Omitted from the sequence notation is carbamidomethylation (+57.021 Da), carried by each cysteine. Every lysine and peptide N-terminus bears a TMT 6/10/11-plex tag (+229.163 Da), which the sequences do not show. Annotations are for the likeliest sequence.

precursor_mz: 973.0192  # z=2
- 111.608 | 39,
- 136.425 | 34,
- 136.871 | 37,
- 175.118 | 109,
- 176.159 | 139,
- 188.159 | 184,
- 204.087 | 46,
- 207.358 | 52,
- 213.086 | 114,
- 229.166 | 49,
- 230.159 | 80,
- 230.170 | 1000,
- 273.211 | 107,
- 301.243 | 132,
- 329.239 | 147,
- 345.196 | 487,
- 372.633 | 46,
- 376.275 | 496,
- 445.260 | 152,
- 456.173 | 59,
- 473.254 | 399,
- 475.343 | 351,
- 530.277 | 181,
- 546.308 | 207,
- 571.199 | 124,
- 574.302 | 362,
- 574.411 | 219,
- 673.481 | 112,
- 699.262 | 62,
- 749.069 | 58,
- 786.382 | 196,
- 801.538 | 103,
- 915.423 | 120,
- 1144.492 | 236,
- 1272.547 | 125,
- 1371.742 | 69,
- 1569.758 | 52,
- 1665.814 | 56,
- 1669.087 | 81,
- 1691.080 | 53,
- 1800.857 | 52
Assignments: 376.275 y1 +K, 475.343 y2 +V, 574.411 y3 +V, 673.481 y4 +V, 801.538 y5 +Q, 345.196 b1 +D, 473.254 b2 +Q, 574.302 b3 +T, 786.382 b5 +PD, 915.423 b6 +E, 1144.492 b8 +ND, 1272.547 b9 +Q, 1569.758 b12 +VVV, 445.260 a2, 546.308 a3, 213.086 internal PD, 456.173 internal PDEN, 571.199 internal PDEND, 230.170 intact tag
Assignment: DQTPDENDQVVVK (prob. 99%)
Modifications: only the fixed ones | Elemental formula: C77[13C]8H139N19[15N]2O30 | Theoretical neutral mass: 1944.0206 Da | Precursor mass error: +1.7 ppm | Matched intensity: 73% | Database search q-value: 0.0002 | Protein match: Insulin-like growth factor 2 mRNA-binding protein 3 (IGF2BP3, O00425) | Protein's organism: Homo sapiens

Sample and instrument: The sample originates from Homo sapiens. Enzymatic digestion was performed using trypsin. MS used: Q Exactive.